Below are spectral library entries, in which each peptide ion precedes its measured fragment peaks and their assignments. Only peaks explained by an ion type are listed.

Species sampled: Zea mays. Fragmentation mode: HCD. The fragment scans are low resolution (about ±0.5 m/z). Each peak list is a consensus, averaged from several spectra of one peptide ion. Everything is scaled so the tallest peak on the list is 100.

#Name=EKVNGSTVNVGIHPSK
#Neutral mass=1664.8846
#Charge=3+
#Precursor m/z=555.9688
    Peak m/z    Intensity   Annotation
======================================
      129.12          100    y(1)-H2O+
      234.11           18        y(2)+
      240.05           55    b(2)-H2O+
      308.09           58       b(6)++
      331.18           68        y(3)+
      453.16            9    b(4)-H2O+
      468.17           39        y(4)+
      620.27           15    y(6)-H2O+
      638.32           88        y(6)+
      655.38           12      y(13)++
      698.26           43    b(7)-H2O+
      699.18           23 b(7)-H2O+ iso1
      716.27           22        b(7)+
      737.36           31        y(7)+
      798.29           18    b(8)-NH3+
      815.37           18        b(8)+
      834.37           15    y(8)-NH3+
      851.37           73        y(8)+
      852.42           24   y(8)+ iso1
      911.37           21    b(9)-H2O+
      929.39           32        b(9)+
      930.43           17   b(9)+ iso1
Assignment confidence: 99%

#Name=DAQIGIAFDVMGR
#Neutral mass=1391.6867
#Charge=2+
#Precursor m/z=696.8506
    Peak m/z    Intensity   Annotation
======================================
      462.32           26        y(4)+
      724.45           23        y(6)+
      795.48           55        y(7)+
      796.49           18   y(7)+ iso1
      908.56           18        y(8)+
      909.57            8   y(8)+ iso1
      965.58          100        y(9)+
      966.57           42   y(9)+ iso1
     1078.65           33       y(10)+
     1079.64           16  y(10)+ iso1
Assignment confidence: 99%